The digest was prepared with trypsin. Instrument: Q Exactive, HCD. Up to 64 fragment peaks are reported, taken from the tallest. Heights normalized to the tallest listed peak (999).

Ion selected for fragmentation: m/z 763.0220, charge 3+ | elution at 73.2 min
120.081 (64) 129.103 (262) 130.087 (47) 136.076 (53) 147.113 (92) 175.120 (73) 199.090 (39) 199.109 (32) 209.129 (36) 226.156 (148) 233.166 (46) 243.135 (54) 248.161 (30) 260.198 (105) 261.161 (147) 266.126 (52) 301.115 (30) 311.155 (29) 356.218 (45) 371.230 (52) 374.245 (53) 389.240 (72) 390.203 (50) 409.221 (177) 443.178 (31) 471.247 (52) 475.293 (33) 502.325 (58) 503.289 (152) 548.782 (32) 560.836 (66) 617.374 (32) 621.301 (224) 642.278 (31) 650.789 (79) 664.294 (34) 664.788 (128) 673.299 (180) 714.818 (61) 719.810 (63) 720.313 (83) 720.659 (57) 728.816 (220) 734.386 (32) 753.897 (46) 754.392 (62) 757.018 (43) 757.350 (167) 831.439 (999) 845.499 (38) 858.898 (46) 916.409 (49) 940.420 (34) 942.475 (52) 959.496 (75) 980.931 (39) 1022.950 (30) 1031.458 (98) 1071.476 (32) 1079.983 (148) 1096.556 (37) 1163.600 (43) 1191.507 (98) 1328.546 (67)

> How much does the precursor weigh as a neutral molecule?
(m/z − 1.00728) × 3 = 2286.044 Da.

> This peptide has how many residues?
It has 19 residues.

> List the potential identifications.
KPTEDMC(+57.02)LTDHQPLPDFSR (0.99)

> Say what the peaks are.
120.081 imm F, 175.120 y1, 199.109 int PT, 209.129 b2-NH3, 226.156 b2, 266.126 int HQ, 311.155 y5++, 409.221 y3, 443.178 int PTED, 471.247 y8-H2O++, 548.782 y9++, 621.301 y5, 664.788 b11++, 719.810 b12-H2O++, 720.313 b12-H2O++ 13C, 728.816 b12++, 734.386 y6, 757.018 prec-H2O+++, 757.350 prec-NH3+++, 831.439 y7, 858.898 y14++, 916.409 y15++, 942.475 y8-NH3, 959.496 y8, 980.931 y16++, 1022.950 y17-NH3++, 1031.458 y17++, 1071.476 y18-NH3++, 1079.983 y18++, 1096.556 y9, 1191.507 b10

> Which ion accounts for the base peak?
m/z 831.439 is assigned as y7, that is, the last 7 residues (PLPDFSR), charge 1+.